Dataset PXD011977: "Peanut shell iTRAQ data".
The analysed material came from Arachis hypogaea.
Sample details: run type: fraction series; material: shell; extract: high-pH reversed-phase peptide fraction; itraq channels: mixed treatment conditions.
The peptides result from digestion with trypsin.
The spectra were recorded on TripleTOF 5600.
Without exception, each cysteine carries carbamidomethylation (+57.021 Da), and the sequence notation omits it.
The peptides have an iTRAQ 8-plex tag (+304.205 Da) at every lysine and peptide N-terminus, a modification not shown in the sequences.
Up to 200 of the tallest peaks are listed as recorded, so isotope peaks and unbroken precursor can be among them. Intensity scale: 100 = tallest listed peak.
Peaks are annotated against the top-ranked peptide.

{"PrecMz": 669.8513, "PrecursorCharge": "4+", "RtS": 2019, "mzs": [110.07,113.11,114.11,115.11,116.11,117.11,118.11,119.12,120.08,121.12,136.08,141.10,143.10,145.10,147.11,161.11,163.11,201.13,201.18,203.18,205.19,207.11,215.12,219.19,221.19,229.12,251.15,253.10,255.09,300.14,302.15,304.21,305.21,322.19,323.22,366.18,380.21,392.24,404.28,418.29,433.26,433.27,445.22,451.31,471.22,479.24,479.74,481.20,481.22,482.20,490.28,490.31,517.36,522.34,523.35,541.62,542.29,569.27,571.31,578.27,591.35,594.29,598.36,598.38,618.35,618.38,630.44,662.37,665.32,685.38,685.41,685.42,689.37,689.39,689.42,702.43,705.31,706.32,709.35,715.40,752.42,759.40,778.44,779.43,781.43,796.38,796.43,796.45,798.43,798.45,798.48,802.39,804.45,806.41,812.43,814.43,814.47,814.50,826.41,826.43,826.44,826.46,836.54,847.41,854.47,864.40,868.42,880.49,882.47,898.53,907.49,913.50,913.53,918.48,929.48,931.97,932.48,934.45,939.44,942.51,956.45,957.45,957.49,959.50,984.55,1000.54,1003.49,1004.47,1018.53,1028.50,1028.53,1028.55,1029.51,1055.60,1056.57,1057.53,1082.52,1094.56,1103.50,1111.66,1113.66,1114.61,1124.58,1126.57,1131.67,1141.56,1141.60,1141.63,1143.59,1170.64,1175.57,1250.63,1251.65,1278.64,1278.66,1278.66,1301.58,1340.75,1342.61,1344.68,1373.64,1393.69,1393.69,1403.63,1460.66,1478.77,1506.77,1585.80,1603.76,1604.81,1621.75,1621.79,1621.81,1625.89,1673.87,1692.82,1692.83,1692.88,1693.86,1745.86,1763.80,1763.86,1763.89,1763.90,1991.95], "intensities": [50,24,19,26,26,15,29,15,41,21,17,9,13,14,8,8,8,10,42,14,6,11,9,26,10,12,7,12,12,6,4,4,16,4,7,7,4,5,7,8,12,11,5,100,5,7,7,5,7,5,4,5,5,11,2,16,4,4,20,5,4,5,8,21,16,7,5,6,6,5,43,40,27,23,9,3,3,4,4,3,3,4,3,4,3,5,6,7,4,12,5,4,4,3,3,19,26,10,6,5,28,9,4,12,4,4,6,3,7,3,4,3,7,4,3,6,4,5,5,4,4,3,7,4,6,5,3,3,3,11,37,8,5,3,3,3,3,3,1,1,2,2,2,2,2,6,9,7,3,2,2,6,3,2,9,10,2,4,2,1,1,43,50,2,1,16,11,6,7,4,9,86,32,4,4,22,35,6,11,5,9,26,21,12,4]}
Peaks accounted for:
| m/z | ion |
|---|---|
| 451.31 | y1 +K |
| 598.38 | y2 +F |
| 685.42 | y3 +S |
| 814.47 | y4 +E |
| 913.53 | y5 +V |
| 984.55 | y6 +A |
| 1055.60 | y7 +A |
| 1170.64 | y8 +D |
| 433.27 | b1 +Q |
| 618.35 | b3 +GQ |
| 689.39 | b4 +A |
| 826.44 | b5 +H |
| 957.49 | b6 +M |
| 479.24 | b6^2 |
| 1028.53 | b7 +A |
| 1141.60 | b8 +L |
| 571.31 | b8^2 |
| 1278.66 | b9 +H |
| 1393.69 | b10 +D |
| 1506.77 | b11 +I |
| 1621.81 | b12 +D |
| 1692.83 | b13 +A |
| 1763.89 | b14 +A |
| 931.97 | b15^2 +V |
| 1991.95 | b16 +E |
| 796.45 | y4-H2O |
| 759.40 | y11-H2O^2 |
| 1124.58 | b8-NH3 |
| 1603.76 | b12-H2O |
| 802.39 | b12-H2O^2 |
| 1745.86 | b14-H2O |
| 798.45 | a5 |
| 1478.77 | a11 |
| 322.19 | internal ALH |
| 110.07 | immonium H |
| 113.11 | reporter |
| 114.11 | reporter |
| 115.11 | reporter |
| 116.11 | reporter |
| 117.11 | reporter |
| 118.11 | reporter |
| 119.12 | reporter |
| 121.12 | reporter |
| 479.74 | b6^2 13C |
ID: QGQAHMALHDIDAAVESFK (prob. 99%)
PTMs: only the fixed ones
Precursor mass error: -7.1 ppm
Explained intensity: 42%
Protein match: peptidylprolyl isomerase (Ahy_A10g046807, A0A445B0K5)
Position in protein: 304-322
Protein's organism: Arachis hypogaea
Measured neutral mass: 2675.376 Da
Residues the ladder does not order: G2-Q3